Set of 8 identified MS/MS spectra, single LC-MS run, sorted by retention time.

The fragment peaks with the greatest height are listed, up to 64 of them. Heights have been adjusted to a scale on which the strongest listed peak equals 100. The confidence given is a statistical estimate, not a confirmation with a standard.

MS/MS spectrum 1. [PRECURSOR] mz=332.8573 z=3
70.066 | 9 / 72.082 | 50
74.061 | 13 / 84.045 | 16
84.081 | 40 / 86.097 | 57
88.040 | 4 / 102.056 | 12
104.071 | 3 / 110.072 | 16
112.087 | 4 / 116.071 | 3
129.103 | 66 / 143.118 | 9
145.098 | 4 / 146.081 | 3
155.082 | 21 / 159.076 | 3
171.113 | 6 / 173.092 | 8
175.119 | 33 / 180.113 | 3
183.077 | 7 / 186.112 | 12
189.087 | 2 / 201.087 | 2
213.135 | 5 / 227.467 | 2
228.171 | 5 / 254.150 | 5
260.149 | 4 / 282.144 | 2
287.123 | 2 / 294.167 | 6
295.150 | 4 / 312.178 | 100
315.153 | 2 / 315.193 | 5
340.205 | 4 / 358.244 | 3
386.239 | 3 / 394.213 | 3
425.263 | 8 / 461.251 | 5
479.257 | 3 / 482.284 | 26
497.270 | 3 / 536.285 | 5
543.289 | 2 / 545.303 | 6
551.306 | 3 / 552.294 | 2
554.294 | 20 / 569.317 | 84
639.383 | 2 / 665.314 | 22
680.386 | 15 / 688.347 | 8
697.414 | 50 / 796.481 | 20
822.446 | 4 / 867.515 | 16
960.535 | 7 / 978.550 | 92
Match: EAVKSGIHR - near certain, 99%
Share of listed intensity explained: 66%
Measured neutral mass: 995.550 Da
Fragment matches:
y2	312.178
y5	569.317
imm(L/I)	86.097
imm(V)	72.082
y6	697.414
imm(K-NH3)	84.081
y1	175.119
y4	482.284
y7	796.481
b6-H2O	554.294
y8	867.515
imm(H)	110.072
imm(E-H2O)	84.045
y6-NH3	680.386
a1	102.056
AV-CO internal	143.118
a2	173.092
y3	425.263
b2-H2O	183.077
y2-H2O	294.167
AV internal	171.113
y3(2+)	213.135
VK internal	228.171
y2-NH3	295.150
b8	822.446
imm(R-NH3)	112.087
y6-H2O(2+)	340.205
y5-H2O	551.306
AVKS internal	386.239
b5-H2O	497.270
y5-NH3	552.294
b2	201.087
b3-H2O	282.144

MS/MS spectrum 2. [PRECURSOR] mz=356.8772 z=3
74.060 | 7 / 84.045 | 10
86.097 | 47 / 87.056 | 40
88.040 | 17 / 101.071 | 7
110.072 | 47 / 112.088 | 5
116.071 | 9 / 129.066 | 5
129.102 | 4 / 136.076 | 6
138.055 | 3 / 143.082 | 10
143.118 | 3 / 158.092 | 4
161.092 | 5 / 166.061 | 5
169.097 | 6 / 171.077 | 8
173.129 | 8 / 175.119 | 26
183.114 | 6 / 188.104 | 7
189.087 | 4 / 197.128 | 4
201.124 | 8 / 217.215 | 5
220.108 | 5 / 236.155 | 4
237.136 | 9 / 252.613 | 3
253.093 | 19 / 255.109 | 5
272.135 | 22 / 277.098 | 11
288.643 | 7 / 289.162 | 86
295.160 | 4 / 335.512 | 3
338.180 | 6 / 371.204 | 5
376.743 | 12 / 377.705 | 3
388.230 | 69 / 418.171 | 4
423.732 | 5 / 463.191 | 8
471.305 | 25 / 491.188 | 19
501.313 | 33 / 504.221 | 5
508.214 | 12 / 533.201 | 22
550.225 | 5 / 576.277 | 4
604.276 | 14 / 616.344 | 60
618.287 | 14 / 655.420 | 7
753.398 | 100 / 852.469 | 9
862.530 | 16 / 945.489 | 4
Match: STQPALPKAR - very likely, 90%
Share of listed intensity explained: 18%
Measured neutral mass: 1067.610 Da
Fragment matches:
imm(L/I)	86.097
y1	175.119
y4	471.305
y7(2+)	376.743
imm(Q-NH3)	84.045
b2-H2O	171.077
imm(Q)	101.071
y6	655.420
imm(T)	74.060
a2	161.092
imm(R-NH3)	112.088
b2	189.087
y4(2+)	236.155
y1-NH3	158.092

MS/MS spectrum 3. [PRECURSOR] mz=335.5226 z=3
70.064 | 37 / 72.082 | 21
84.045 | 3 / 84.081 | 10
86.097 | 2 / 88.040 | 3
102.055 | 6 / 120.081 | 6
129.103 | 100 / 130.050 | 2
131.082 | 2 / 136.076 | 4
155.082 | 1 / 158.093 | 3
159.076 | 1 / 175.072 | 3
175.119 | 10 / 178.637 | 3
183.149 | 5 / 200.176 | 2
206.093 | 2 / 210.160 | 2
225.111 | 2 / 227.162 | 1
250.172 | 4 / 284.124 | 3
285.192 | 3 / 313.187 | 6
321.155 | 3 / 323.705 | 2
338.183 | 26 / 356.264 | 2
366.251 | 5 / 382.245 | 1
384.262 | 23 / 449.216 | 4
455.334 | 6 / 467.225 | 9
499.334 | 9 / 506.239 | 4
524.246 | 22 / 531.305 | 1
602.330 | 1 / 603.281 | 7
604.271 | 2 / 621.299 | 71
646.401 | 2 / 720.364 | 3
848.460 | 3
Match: GVKVPGEYR - near certain, 99%
Share of listed intensity explained: 84%
Measured neutral mass: 1003.546 Da
Fragment matches:
a2	129.103
y5	621.299
imm(P)	70.064
y2	338.183
b4	384.262
y4	524.246
imm(V)	72.082
imm(K-NH3)	84.081
y1	175.119
y3	467.225
imm(E)	102.055
b4-H2O	366.251
y4-H2O	506.239
y3-H2O	449.216
imm(Y)	136.076
y7	848.460
b3	285.192
y6	720.364
PGE internal	284.124
y2-NH3	321.155
y1-NH3	158.093
imm(E-H2O)	84.045
y5-NH3	604.271
a4	356.264
y3-H2O(2+)	225.111
PG internal	155.082
KVPG internal	382.245

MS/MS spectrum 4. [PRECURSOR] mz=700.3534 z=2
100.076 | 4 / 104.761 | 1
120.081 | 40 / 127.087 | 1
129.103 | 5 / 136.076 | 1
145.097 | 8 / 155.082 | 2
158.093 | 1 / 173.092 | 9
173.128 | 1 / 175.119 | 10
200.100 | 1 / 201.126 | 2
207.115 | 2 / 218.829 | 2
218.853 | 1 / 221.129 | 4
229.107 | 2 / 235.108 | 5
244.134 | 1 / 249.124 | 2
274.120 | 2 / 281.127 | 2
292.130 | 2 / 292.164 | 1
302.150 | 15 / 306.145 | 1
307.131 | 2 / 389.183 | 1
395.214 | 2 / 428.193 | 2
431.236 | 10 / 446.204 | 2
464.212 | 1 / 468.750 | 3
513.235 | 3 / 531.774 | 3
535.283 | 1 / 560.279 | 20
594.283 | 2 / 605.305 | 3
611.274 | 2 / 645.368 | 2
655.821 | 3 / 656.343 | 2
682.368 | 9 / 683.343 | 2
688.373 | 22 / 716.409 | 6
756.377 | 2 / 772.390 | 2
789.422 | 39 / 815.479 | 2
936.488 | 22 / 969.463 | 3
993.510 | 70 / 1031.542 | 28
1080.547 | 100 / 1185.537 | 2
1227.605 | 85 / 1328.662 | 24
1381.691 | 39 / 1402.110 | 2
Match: ATFSGFTKEQQR - near certain, 99%
Share of listed intensity explained: 80%
Measured neutral mass: 1398.692 Da
Fragment matches:
y9	1080.547
y10	1227.605
y8	993.510
imm(F)	120.081
y6	789.422
y11	1328.662
y7	936.488
y5	688.373
y4	560.279
b3-H2O	302.150
y3	431.236
y1	175.119
b2	173.092
a2	145.097
FS internal	235.108
TF-CO internal	221.129
y10-H2O(2+)	605.305
y7(2+)	468.750
y9-H2O(2+)	531.774
b9	969.463
y11-H2O(2+)	655.821
b2-H2O	155.082
b5-H2O	446.204
FSG internal	292.130
y6(2+)	395.214
b6	611.274
TF internal	249.124
y6-NH3	772.390
FSG-H2O internal	274.120
FS-CO internal	207.115
b4-H2O	389.183
GFT internal	306.145
b5	464.212
y1-NH3	158.093
a3	292.164

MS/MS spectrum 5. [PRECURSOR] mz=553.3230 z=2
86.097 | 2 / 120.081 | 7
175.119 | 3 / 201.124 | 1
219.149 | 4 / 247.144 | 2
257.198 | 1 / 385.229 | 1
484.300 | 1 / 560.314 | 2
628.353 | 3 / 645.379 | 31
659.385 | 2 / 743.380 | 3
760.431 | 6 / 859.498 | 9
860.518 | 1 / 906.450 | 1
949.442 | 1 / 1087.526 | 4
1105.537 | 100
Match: FVVTVKQER - near certain, 99%
Share of listed intensity explained: 19%
Measured neutral mass: 1104.631 Da
Fragment matches:
y7	859.498
imm(F)	120.081
y6	760.431
a2	219.149
y1	175.119
b2	247.144
y4	560.314
y5	659.385

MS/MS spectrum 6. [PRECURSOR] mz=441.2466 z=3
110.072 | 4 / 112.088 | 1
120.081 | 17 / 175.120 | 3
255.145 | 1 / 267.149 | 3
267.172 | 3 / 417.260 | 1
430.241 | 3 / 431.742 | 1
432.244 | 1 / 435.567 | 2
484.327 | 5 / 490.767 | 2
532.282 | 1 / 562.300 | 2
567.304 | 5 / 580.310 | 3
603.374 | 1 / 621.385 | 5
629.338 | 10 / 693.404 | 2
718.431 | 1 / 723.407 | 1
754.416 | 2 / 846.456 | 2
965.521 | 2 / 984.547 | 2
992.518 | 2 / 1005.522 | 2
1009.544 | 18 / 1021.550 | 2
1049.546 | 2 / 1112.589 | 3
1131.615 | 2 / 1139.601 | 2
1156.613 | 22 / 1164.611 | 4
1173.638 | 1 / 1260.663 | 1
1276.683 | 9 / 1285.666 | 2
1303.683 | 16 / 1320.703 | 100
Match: HTVLELPDNKR - very likely, 90%
Share of listed intensity explained: 11%
Measured neutral mass: 1320.718 Da
Fragment matches:
y5	629.338
imm(H)	110.072
b5	580.310
y1	175.120
y8	984.547
b6	693.404
p-NH3(3+)	435.567
b5-H2O	562.300
y4	532.282
imm(R-NH3)	112.088
y3	417.260

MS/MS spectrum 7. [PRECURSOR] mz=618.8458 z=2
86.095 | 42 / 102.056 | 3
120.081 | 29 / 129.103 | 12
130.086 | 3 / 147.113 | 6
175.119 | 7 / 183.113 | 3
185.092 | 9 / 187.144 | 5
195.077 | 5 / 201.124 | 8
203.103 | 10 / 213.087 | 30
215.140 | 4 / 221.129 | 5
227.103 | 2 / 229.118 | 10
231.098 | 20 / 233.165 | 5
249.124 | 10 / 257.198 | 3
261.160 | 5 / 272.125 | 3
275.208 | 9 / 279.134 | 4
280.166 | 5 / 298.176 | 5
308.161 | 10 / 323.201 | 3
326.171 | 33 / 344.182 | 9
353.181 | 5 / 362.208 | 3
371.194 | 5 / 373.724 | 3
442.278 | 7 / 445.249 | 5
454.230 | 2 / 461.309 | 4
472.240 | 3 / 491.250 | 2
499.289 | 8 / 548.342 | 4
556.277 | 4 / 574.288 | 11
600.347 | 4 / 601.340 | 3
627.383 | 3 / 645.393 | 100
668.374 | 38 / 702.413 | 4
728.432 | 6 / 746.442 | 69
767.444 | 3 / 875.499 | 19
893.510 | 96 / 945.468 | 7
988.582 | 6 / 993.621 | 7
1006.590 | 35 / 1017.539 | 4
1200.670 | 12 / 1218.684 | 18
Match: ETIFTPSSVKK - near certain, 99%
Share of listed intensity explained: 77%
Measured neutral mass: 1235.677 Da
Fragment matches:
y6	645.393
y8	893.510
y7	746.442
imm(L/I)	86.095
y9	1006.590
b3-H2O	326.171
b2-H2O	213.087
imm(F)	120.081
b2	231.098
y8-H2O	875.499
y1-H2O	129.103
b5-H2O	574.288
a2	203.103
FT internal	249.124
y2	275.208
b3	344.182
PS internal	185.092
PSSVK internal	499.289
y7-H2O	728.432
y9-H2O	988.582
y1	147.113
PSSV internal	371.194
FT-CO internal	221.129
IF-CO internal	233.165
IF internal	261.160
TI-CO internal	187.144
y5	548.342
TI internal	215.140
y4	461.309
y6-H2O	627.383
y1-NH3	130.086
y2-H2O	257.198
TIF internal	362.208
y6(2+)	323.201
a1	102.056
y7(2+)	373.724
PSS internal	272.125
b4	491.250

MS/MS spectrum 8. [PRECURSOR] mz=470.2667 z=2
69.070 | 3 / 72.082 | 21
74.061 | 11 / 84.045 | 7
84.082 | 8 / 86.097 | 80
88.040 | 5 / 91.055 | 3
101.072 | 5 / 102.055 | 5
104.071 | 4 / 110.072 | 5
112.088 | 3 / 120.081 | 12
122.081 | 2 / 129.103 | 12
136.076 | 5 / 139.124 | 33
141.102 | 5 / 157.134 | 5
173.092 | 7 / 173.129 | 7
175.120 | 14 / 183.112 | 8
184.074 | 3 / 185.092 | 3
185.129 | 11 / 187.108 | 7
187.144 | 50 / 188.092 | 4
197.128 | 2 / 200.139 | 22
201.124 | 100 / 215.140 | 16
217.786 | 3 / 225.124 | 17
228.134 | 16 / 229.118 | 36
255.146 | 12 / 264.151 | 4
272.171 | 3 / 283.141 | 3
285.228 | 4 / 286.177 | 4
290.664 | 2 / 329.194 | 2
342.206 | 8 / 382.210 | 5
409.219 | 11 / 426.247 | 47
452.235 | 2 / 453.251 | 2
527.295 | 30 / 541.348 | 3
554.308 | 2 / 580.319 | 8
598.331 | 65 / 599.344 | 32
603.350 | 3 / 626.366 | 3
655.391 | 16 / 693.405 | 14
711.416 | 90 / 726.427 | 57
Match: DIIATPGPR - near certain, 99%
Share of listed intensity explained: 58%
Measured neutral mass: 938.519 Da
Fragment matches:
a2	201.124
y7	711.416
imm(L/I)	86.097
y6	598.331
y4	426.247
b2	229.118
y5	527.295
y7-H2O	693.405
y1	175.120
y2-NH3	255.146
y4-NH3	409.219
imm(T)	74.061
IA internal	185.129
y6-H2O	580.319
b3	342.206
AT internal	173.092
a1	88.040
IA-CO internal	157.134
y5(2+)	264.151
IAT internal	286.177
imm(R-NH3)	112.088
y2	272.171
y6-H2O(2+)	290.664
y3	329.194

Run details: In terms of species, the sample is from Homo sapiens. The workflow contained no protease digestion step. Tandem mass spectra were obtained on orbitrap.